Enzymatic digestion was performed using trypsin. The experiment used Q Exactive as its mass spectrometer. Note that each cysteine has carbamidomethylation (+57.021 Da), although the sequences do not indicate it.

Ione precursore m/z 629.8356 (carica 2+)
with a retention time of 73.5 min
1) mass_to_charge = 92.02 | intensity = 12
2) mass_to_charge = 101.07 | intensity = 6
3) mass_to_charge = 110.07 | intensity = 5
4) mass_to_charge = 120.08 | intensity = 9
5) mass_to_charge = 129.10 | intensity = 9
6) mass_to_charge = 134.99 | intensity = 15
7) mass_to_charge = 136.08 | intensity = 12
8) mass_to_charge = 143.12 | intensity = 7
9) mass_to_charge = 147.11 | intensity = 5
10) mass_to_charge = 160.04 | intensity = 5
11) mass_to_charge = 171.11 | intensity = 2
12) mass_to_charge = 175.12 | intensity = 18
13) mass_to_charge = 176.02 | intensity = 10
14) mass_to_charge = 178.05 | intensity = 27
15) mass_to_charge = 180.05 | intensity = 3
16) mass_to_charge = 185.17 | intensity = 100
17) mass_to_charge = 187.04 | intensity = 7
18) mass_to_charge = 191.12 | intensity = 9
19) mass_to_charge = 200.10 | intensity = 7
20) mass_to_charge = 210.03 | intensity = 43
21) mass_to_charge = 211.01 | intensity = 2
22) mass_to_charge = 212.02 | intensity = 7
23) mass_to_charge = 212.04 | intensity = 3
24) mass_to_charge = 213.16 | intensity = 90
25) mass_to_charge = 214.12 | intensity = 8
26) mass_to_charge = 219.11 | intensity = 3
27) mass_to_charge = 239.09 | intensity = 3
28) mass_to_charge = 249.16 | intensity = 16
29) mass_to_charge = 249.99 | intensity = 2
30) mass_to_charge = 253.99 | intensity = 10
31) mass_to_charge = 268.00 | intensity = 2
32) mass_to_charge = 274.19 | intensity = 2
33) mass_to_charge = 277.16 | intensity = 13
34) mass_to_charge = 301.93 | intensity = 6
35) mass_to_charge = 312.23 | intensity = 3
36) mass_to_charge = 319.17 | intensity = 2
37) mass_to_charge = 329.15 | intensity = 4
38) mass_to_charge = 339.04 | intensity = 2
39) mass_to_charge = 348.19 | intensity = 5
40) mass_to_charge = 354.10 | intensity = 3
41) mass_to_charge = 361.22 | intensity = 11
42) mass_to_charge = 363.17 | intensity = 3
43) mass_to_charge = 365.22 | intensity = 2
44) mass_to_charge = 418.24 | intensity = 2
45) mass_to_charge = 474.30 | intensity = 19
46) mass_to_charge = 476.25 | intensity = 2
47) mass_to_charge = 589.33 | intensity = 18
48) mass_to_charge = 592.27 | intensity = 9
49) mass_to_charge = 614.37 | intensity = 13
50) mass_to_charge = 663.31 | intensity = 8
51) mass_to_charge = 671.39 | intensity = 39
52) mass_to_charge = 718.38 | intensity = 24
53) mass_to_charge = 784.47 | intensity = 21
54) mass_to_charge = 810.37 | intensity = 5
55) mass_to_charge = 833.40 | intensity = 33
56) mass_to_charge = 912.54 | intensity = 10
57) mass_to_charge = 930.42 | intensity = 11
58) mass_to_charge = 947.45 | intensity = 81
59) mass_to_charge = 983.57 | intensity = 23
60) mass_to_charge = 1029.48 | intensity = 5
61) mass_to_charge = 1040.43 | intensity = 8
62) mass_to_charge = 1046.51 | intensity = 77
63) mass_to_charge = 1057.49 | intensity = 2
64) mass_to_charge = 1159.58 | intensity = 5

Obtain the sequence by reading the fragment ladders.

From precursor m/z 629.8356 and charge 2+, the neutral mass comes to 1257.657 Da.

Starting from water plus a proton (19.018), the y series reads from the C-terminus:
y1 175.12: +156.10 = R
y2 274.19: +99.07 = V
y3 361.22: +87.03 = S
y4 474.30: +113.08 = L/I
y5 589.33: +115.03 = D
y6 718.38: +129.05 = E
y7 833.40: +115.02 = D
y8 947.45: +114.05 = N
y9 1046.51: +99.06 = V
What remains between the final y ion and the whole peptide (MH+)? 212.15 = a mass that would fit L/I + V

b series read N-terminus first; origin at a proton (1.007):
b2 213.16: +212.15 = a mass that would fit L/I + V
b3 312.23: +99.07 = V

The steps fix <gap 212.15>VNDEDLSVR, where a mass stands for residues that they leave open. L = Leu or Ile.

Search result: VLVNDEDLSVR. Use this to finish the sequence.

212.15 Da is VL, whose residues add up to 212.152.
Peptide mass: 1257.656 Da (calculated).

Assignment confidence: 0.99
Ion assignments: y1 at 175.12, a2 at 185.17, b2 at 213.16, int(VN) at 214.12, y2 at 274.19, b3 at 312.23, int(VND) at 329.15, y3 at 361.22, y4 at 474.30, y5 at 589.33, y6 at 718.38, y7 at 833.40, y8-NH3 at 930.42, y8 at 947.45, y9-NH3 at 1029.48, y9 at 1046.51